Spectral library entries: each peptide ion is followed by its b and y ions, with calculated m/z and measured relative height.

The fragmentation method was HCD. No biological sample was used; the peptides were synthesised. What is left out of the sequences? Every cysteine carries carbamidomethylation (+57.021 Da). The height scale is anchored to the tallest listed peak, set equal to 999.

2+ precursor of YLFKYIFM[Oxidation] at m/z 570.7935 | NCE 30
166.053: 569 y1, 277.155: 410 b2, 313.122: 539 y2, 424.223: 90 b3
426.206: 90 y3, 552.318: 350 b4, 589.269: 130 y4, 715.381: 100 b5
717.364: 180 y5, 828.465: 140 b6, 864.432: 999 y6, 975.534: 60 b7
977.516: 150 y7

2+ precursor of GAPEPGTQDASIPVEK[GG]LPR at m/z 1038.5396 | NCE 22
226.119: 10 b3, 272.172: 50 y2, 355.161: 40 b4, 385.256: 20 y3
509.235: 10 b6, 610.283: 30 b7, 627.394: 30 y4, 738.342: 30 b8
756.436: 30 y5, 853.369: 20 b9, 861.463: 999 y15++, 924.406: 40 b10
952.557: 450 y7, 974.510: 869 y17++, 1010.029: 10 y18++, 1011.438: 30 b11
1065.641: 40 y8, 1124.522: 170 b12, 1152.674: 60 y9, 1223.711: 50 y10
1338.738: 60 y11, 1466.796: 40 y12, 1567.844: 10 y13, 1721.918: 50 y15
1804.908: 10 b17

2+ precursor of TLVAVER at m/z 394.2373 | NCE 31
175.119: 210 y1, 215.139: 310 b2, 304.162: 30 y2, 314.207: 30 b3
403.230: 100 y3, 474.267: 480 y4, 573.336: 999 y5, 686.420: 40 y6